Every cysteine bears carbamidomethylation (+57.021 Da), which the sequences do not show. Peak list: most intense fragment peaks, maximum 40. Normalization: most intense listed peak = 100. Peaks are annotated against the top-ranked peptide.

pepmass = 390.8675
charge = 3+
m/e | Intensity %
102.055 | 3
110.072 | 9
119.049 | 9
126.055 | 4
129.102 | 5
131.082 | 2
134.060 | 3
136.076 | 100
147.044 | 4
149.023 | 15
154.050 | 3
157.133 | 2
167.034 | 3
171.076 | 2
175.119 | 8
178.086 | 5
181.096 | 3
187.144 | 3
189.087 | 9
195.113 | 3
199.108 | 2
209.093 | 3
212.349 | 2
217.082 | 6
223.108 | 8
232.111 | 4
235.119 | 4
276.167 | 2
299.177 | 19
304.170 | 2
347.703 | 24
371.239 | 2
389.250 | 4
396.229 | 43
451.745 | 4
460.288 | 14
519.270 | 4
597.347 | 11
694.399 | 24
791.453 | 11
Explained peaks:
y1 175.119
y2 276.167
y3 389.250
y4 460.288
y5 597.347
y5^2+ 299.177
y6 694.399
y6^2+ 347.703
y7 791.453
y7^2+ 396.229
y3-H2O 371.239
y8-H2O^2+ 451.745
a2 223.108
internal-SE-CO 189.087
internal-PP 195.113
internal-SE 217.082
internal-PH 235.119
immonium E 102.055
immonium H 110.072
immonium Y 136.076
Candidate: YSEPPHALTR
Reliability: 99%
Theoretical neutral mass: 1169.5829 Da
Precursor mass error: -1.9 ppm
Precursor neutral mass: 1169.581 Da

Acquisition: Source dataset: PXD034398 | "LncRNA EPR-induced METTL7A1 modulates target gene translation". This sample is of Mus musculus origin. Peptides were generated by digestion with trypsin. Acquisition instrument: Q Exactive.